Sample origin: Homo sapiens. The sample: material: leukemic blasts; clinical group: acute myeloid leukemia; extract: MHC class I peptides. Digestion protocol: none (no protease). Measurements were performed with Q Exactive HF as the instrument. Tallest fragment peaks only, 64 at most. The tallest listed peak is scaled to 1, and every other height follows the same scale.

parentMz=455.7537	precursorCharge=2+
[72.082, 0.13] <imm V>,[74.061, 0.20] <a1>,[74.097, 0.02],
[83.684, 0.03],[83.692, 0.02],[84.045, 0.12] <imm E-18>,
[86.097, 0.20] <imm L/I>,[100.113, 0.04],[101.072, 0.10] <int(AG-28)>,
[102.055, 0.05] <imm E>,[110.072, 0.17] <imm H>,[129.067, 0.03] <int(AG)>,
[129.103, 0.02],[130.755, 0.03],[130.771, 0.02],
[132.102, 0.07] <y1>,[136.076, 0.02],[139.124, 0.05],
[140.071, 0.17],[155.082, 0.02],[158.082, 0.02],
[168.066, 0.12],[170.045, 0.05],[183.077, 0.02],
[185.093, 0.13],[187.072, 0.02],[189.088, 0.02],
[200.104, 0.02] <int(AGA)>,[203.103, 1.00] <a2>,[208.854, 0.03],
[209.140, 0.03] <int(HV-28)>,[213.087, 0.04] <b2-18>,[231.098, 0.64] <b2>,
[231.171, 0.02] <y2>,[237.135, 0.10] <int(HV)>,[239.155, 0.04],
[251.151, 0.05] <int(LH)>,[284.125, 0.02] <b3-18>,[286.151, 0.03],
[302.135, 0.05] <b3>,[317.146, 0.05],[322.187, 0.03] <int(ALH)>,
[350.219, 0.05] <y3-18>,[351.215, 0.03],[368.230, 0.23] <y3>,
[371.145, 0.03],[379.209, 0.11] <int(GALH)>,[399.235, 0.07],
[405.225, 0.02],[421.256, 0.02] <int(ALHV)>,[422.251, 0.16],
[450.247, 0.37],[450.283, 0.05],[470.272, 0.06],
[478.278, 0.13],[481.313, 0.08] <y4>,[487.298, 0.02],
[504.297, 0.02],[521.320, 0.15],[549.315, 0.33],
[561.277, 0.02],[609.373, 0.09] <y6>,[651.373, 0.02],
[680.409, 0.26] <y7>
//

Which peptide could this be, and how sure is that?
TEAGALHVL, probability 99%

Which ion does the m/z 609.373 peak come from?
m/z 609.373 represents y6, namely the last 6 residues (GALHVL), charge 1+.

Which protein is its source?
Tyrosine-protein kinase JAK3 (JAK3, P52333), residues 21 to 29.

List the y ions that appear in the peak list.
y1, y2, y3, y4, y6 and y7.

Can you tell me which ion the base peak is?
Peak at m/z 203.103, assigned a2: the first 2 residues (TE), charge 1+, minus CO.